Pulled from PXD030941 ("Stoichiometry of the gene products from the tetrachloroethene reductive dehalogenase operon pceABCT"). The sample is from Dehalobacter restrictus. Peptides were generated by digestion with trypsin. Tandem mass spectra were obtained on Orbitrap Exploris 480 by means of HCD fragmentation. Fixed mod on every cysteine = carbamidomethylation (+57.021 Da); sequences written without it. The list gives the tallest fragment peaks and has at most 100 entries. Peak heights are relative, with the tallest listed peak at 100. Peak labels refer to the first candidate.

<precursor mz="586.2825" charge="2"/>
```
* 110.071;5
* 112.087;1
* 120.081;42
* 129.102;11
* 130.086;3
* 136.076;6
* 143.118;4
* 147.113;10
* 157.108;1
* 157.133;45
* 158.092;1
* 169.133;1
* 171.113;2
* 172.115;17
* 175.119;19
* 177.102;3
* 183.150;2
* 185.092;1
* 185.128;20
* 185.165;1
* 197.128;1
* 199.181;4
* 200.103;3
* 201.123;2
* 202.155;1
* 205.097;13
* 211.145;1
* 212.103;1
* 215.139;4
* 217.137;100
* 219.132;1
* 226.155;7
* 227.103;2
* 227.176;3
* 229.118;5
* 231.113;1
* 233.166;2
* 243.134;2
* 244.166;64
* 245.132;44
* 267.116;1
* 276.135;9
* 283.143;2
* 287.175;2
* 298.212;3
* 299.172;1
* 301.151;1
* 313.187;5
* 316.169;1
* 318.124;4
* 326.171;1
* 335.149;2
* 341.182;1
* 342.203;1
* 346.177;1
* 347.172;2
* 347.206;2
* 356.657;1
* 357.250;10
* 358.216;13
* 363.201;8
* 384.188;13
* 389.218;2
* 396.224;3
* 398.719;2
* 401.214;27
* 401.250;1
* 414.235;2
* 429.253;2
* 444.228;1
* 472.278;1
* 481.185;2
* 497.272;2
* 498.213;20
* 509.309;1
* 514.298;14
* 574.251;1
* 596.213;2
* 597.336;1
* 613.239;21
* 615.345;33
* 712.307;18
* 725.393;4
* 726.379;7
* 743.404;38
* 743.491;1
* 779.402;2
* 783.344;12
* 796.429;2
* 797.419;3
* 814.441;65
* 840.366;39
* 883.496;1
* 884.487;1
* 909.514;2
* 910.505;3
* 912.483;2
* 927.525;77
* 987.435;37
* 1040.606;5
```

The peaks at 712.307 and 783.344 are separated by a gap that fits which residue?
The interval measures 71.037 and matches alanine (A), residue mass 71.037.

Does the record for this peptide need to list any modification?
No modifications to list.

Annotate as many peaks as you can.
immonium R-NH3: 112.087
immonium F: 120.081
immonium Y: 136.076
y1-H2O: 157.108
a2: 157.133
y1-NH3: 158.092
y1: 175.119
b2: 185.128
int. FGA: 276.135
y2-NH3: 318.124
y2: 335.149
y5++: 356.657
b4: 389.218
y3-NH3: 481.185
y3: 498.213
y4-NH3: 596.213
y4: 613.239
y5: 712.307
y6: 783.344
y7: 840.366
y8: 987.435

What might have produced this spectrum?
AIFGAVDYCR
Posterior probability: 99%